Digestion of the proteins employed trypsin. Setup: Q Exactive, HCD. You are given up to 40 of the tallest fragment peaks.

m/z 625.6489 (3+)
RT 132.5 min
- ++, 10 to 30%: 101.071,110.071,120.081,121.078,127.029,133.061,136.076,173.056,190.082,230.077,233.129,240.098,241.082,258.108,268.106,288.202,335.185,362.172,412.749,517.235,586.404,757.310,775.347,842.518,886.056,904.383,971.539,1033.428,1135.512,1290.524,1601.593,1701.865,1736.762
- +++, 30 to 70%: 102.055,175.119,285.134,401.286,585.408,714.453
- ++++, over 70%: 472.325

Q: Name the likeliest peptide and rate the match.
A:
#1 FHPYTEEEQEIAILR (secure)

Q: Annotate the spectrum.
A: y1 +R = 175.119 | y2 +L = 288.202 | y3 +I = 401.286 | y4 +A = 472.325 | y5 +I = 585.408 | y6 +E = 714.453 | y7 +Q = 842.518 | y8 +E = 971.539 | b2 +FH = 285.134 | b6 = 775.347 | b7 +E = 904.383 | b8 +E = 1033.428 | b10 +QE = 1290.524 | y7-H2O²⁺ = 412.749 | internal-EQ-H2O = 240.098 | internal-EQ = 258.108 | internal-PYT = 362.172 | imm Q = 101.071 | imm E = 102.055 | imm H = 110.071 | imm F = 120.081 | imm Y = 136.076

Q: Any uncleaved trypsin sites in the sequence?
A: No missed sites.